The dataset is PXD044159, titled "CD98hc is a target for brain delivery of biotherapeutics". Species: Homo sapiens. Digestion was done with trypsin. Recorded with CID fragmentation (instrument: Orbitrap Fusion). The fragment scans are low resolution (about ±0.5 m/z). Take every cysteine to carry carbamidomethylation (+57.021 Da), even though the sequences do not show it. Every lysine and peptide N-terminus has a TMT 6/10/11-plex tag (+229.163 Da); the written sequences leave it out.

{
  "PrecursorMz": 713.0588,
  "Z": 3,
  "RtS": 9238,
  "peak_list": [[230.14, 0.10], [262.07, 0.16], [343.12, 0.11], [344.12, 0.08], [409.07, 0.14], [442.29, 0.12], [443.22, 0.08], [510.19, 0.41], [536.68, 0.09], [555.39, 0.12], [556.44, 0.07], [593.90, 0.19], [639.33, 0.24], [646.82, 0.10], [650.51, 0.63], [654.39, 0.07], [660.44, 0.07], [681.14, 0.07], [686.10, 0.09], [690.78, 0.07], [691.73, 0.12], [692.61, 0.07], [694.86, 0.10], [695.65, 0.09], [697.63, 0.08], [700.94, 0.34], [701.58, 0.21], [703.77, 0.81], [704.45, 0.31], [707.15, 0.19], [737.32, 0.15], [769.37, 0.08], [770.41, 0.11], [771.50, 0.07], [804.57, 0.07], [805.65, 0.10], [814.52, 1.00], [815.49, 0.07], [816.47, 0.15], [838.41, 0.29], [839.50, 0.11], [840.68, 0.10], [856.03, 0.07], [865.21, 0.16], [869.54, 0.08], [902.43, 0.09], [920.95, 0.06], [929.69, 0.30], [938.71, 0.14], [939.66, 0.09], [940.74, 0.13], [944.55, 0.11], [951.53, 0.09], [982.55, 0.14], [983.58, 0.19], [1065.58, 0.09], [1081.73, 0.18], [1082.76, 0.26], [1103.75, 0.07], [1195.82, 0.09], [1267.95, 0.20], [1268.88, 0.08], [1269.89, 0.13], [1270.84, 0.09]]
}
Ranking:
1. NIFVLQQNLTNITM(+15.99)SR (firm)
Modified residues: oxidation on M14
Molecular formula: C90[13C]4H158N25[15N]O28S
Intensity explained: 46%
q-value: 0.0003
Source protein: Exocyst complex component 4 (EXOC4, Q96A65)
Protein positions: 873-888
Taxon: Homo sapiens
Neutral mass: 2136.155 Da
Stretches of unproven order: N1-L5, N11-I12, S15-R16
Peak identities: 262.07 (y2), 409.07 (y3), 510.19 (y4), 593.90 (b8^2), 650.51 (b9^2), 700.94 (b10^2), 707.15 (p-18^3), 737.32 (y6), 805.65 (b12-18^2), 814.52 (b12^2), 816.47 (b5), 838.41 (y7), 839.50 (y7 iso1), 856.03 (b13-18^2), 865.21 (b13^2), 929.69 (b14-18^2), 938.71 (b14^2), 944.55 (b6), 951.53 (y8), 1065.58 (y9)